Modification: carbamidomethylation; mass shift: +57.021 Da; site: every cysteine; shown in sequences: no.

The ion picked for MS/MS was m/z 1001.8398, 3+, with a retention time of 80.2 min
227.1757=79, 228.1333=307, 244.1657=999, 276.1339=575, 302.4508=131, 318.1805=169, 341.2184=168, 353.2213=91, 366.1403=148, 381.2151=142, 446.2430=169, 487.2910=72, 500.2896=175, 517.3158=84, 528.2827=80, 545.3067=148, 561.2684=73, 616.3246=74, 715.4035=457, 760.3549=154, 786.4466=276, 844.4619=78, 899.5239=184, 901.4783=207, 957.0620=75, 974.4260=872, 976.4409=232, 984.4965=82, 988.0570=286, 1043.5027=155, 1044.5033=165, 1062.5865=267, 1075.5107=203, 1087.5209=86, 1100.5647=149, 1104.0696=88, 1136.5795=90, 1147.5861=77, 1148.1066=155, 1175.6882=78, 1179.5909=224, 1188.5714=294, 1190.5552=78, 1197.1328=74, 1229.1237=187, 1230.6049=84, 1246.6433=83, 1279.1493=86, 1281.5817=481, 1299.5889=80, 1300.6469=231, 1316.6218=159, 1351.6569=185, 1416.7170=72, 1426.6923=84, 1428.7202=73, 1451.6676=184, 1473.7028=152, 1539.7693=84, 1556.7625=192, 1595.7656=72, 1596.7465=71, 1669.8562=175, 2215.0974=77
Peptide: GLFQVVSGGM[+15.9949]VLQ[+0.9840]LQQGDQVWVEKDPK via the M+1 peak
Confidence: 0.85
Competing matches: none found
Modifications: oxidation on M10 and deamidation on Q13
Share of listed intensity explained: 31%
Bond coverage: 15 of 26
Source protein: Complement C1q subcomponent subunit A (C1QA, P02745)
Taxon: Homo sapiens
Labelled peaks:
227.1757=79 <n/a>, 228.1333=307 <n/a>, 244.1657=999 <y2>, 276.1339=575 <n/a>, 302.4508=131 <n/a>, 318.1805=169 <b3>, 341.2184=168 <n/a>, 353.2213=91 <n/a>, 366.1403=148 <n/a>, 381.2151=142 <n/a>, 446.2430=169 <b4>, 487.2910=72 <y4>, 500.2896=175 <n/a>, 517.3158=84 <a5>, 528.2827=80 <b5-NH3>, 545.3067=148 <b5>, 561.2684=73 <n/a>, 616.3246=74 <y5>, 715.4035=457 <y6>, 760.3549=154 <n/a>, 786.4466=276 <n/a>, 844.4619=78 <n/a>, 899.5239=184 <n/a>, 901.4783=207 <y7>, 957.0620=75 <n/a>, 974.4260=872 <n/a>, 976.4409=232 <n/a>, 984.4965=82 <n/a>, 988.0570=286 <n/a>, 1043.5027=155 <n/a>, 1044.5033=165 <n/a>, 1062.5865=267 <n/a>, 1075.5107=203 <n/a>, 1087.5209=86 <n/a>, 1100.5647=149 <n/a>, 1104.0696=88 <n/a>, 1136.5795=90 <y20^2>, 1147.5861=77 <n/a>, 1148.1066=155 <n/a>, 1175.6882=78 <n/a>, 1179.5909=224 <n/a>, 1188.5714=294 <n/a>, 1190.5552=78 <n/a>, 1197.1328=74 <n/a>, 1229.1237=187 <n/a>, 1230.6049=84 <n/a>, 1246.6433=83 <n/a>, 1279.1493=86 <y23^2>, 1281.5817=481 <n/a>, 1299.5889=80 <n/a>, 1300.6469=231 <y11>, 1316.6218=159 <n/a>, 1351.6569=185 <n/a>, 1416.7170=72 <y25^2>, 1426.6923=84 <n/a>, 1428.7202=73 <y12>, 1451.6676=184 <n/a>, 1473.7028=152 <n/a>, 1539.7693=84 <y13-NH3>, 1556.7625=192 <y13>, 1595.7656=72 <n/a>, 1596.7465=71 <n/a>, 1669.8562=175 <y14>, 2215.0974=77 <y19>

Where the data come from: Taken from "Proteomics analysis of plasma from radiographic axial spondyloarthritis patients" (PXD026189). Biological source: Homo sapiens. Experimental condition: material: depleted plasma; time: baseline; treatment: none (pre-treatment); clinical group: axial spondyloarthritis, non-responder. The peptides come from proteins digested with trypsin. Tandem mass spectra were obtained on Q Exactive HF.